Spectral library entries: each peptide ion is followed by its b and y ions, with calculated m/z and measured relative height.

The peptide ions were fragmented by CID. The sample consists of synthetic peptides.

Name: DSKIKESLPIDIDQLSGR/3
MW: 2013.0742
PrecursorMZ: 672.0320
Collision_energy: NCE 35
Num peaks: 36
232.140 60 y2
319.172 170 y3
331.161 20 b3
338.175 10 y6++
394.711 30 b7++
432.257 150 y4
444.245 80 b4
451.253 50 b8++
452.230 20 y8++
499.779 110 b9++
508.772 10 y9++
556.322 210 b10++
557.299 999 y10++
560.315 320 y5
572.340 60 b5
613.835 440 b11++
657.357 120 y12++
675.342 30 y6
701.383 50 b6
721.878 30 y13++
727.891 260 b13++
785.925 70 y14++
788.426 310 y7
791.920 130 b14++
842.467 140 y15++
848.462 170 b15++
891.978 110 b16++
901.499 470 b8
903.453 589 y8
906.515 30 y16++
920.489 50 b17++
998.552 20 b9
1016.537 100 y9
1111.636 40 b10
1113.590 150 y10
1226.674 30 y11

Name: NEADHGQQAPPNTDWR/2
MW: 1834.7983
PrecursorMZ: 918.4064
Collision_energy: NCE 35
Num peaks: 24
361.198 240 y2
476.225 20 y3
567.216 40 b5
624.237 30 b6
703.832 120 y12++
752.296 70 b7
761.345 30 y13++
788.369 100 y6
796.864 70 y14++
861.385 20 y15++
880.354 140 b8
885.421 999 y7
951.391 589 b9
956.458 190 y8
1048.444 40 b10
1084.517 70 y9
1212.576 40 y10
1259.540 20 b12
1269.597 180 y11
1360.588 20 b13
1406.656 20 y12
1475.615 380 b14
1521.683 10 y13
1661.694 30 b15

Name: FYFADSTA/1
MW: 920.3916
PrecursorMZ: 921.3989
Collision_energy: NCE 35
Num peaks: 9
311.139 40 b2
458.207 80 b3
464.199 70 y5
529.245 150 b4
611.267 270 y6
644.271 440 b5
731.304 460 b6
774.330 120 y7
832.351 999 b7